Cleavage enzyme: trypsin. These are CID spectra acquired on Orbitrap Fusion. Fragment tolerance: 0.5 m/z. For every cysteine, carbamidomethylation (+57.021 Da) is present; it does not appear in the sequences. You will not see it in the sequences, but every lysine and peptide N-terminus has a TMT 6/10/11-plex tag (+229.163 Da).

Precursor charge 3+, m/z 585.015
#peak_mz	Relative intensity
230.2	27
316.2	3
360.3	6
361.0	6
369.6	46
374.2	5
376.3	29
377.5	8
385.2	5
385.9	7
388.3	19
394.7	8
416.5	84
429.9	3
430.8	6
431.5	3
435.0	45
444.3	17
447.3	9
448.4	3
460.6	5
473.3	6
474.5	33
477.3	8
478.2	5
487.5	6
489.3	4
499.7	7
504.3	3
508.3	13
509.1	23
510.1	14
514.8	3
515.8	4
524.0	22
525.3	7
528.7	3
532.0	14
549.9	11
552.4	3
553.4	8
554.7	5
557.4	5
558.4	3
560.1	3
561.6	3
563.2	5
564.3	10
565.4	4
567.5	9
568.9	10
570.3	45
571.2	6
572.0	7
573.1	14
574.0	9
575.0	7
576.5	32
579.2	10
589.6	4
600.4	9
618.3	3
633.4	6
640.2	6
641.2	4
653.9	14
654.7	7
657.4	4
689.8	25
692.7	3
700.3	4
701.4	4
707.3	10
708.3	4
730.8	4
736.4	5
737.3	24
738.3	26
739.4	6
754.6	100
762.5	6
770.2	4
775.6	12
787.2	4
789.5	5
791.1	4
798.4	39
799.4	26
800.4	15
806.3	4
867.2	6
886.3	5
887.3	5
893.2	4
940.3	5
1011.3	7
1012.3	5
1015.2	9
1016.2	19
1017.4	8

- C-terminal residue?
  K (lysine).

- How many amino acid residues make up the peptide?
  Number of residues: 9.

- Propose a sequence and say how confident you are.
  KCLSVMEAK
ID confidence: 0.99

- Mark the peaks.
  b_4^2: 474.5
y_3: 576.5
y_1: 376.3
b_8^2: 689.8
b_5^2: 524.0
b_7^2: 653.9
y_4: 707.3
prec-H2O^3: 579.2
y_2 or y_6^2: 447.3
y_4+i: 708.3

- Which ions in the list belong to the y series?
  y1, y3 and y4.

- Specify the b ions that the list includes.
  b4, b5, b7 and b8.

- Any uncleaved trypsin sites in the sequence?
  Yes; the enzyme missed 1, after K1.